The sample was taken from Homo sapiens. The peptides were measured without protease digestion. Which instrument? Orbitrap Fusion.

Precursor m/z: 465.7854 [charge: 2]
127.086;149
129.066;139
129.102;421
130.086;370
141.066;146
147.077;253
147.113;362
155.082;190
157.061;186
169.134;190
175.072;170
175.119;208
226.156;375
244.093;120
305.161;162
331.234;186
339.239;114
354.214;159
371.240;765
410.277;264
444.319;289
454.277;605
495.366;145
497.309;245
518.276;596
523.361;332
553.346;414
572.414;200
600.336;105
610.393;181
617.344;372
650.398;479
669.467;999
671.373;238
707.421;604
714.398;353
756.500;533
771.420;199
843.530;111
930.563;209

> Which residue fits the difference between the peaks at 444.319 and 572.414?
The spacing comes out at 128.095. That corresponds to lysine (K), residue mass 128.095.

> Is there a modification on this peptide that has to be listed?
No reportable modification.

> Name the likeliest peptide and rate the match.
SSSPKIALK
Estimated probability: 99%
Competing matches: n/a

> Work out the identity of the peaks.
129.10	y1-H2O
130.09	y1-NH3
147.08	a2
147.11	y1
157.06	b2-H2O
175.07	b2
244.09	b3-H2O
331.23	y3
339.24	internal-PKI
410.28	internal-PKIA
444.32	y4
523.36	internal-PKIAL
572.41	y5
600.34	b6
669.47	y6
671.37	b7
756.50	y7
843.53	y8
930.56	prec

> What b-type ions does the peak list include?
b2, b6 and b7.

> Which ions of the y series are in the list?
y1, y3, y4, y5, y6, y7 and y8.

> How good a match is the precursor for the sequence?
The calculated m/z equals 465.7846; accordingly, the error equals +1.8 ppm.

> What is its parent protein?
Neuron navigator 2 (NAV2, Q8IVL1), residues 479 to 487.